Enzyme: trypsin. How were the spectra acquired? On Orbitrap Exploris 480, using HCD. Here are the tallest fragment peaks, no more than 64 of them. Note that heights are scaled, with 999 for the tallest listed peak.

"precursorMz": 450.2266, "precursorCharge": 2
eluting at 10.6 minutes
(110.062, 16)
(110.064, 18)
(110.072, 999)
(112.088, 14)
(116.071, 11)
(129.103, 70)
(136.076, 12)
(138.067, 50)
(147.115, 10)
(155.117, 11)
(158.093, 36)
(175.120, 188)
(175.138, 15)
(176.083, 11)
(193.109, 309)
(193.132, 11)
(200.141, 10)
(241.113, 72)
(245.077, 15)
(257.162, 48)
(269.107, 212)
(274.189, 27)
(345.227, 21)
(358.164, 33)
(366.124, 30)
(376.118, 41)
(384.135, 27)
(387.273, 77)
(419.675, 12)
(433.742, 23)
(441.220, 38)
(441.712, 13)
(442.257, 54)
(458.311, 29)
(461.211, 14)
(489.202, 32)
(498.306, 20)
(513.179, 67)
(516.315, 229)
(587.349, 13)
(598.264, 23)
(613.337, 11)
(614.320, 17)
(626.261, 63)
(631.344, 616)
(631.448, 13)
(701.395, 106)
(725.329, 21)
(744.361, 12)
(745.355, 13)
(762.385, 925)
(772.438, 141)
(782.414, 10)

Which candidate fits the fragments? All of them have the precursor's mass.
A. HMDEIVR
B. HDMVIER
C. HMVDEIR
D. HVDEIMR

Option A. The matched b and y ions number 11 for A, 5 for B, 5 for C and 3 for D.

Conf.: 99%
Annotated peaks: immonium H = 110.072; immonium R-NH3 = 112.088; y1-NH3 = 158.093; y1 = 175.120; a2 = 241.113; internal DE = 245.077; y2-NH3 = 257.162; b2 = 269.107; y2 = 274.189; internal DEI = 358.164; b3-H2O = 366.124; internal MDE = 376.118; b3 = 384.135; y3 = 387.273; precursor-H2O²⁺ = 441.220; precursor-NH3²⁺ = 441.712; internal MDEI = 489.202; y4-H2O = 498.306; b4 = 513.179; y4 = 516.315; a5 = 598.264; y5-H2O = 613.337; y5-NH3 = 614.320; b5 = 626.261; y5 = 631.344; b6 = 725.329; y6-NH3 = 745.355; y6 = 762.385
Another precursor seems to contribute: KANELGIR/2 at m/z 450.77, with b2 = 200.141; y3 = 345.227; y4 = 458.311; y5 = 587.349; y6 = 701.395; y7 = 772.438